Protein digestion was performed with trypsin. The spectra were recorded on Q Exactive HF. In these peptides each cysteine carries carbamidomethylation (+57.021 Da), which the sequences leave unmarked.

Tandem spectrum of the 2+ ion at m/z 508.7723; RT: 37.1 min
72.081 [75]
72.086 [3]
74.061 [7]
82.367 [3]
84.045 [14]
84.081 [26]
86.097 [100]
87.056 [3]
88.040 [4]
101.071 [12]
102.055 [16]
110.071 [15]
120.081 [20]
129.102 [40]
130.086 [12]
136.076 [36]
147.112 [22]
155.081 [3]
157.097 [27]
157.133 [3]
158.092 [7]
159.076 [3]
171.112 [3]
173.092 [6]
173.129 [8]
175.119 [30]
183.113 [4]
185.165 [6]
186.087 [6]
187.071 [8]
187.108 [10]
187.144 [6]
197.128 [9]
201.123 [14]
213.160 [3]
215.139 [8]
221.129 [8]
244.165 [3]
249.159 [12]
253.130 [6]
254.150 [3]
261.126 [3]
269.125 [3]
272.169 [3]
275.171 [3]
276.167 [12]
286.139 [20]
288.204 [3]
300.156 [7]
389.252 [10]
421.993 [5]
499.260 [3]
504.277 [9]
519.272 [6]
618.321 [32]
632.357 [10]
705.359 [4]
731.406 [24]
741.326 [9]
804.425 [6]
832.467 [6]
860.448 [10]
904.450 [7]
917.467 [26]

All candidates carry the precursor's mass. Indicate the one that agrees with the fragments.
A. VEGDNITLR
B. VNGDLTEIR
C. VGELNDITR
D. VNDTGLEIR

(C)

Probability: 99%
Peaks accounted for: immonium V = 72.081; immonium T = 74.061; immonium E-H2O = 84.045; immonium L/I = 86.097; immonium N = 87.056; immonium D = 88.040; immonium E = 102.055; a2 = 129.102; b2 = 157.097; y1-NH3 = 158.092; internal GE-CO = 159.076; y1 = 175.119; internal GE = 187.071; internal IT-CO = 187.144; internal IT-H2O = 197.128; internal IT = 215.139; y2 = 276.167; b3 = 286.139; internal GEL = 300.156; y3 = 389.252; y4 = 504.277; y5 = 618.321; y6 = 731.406; y7 = 860.448; y8 = 917.467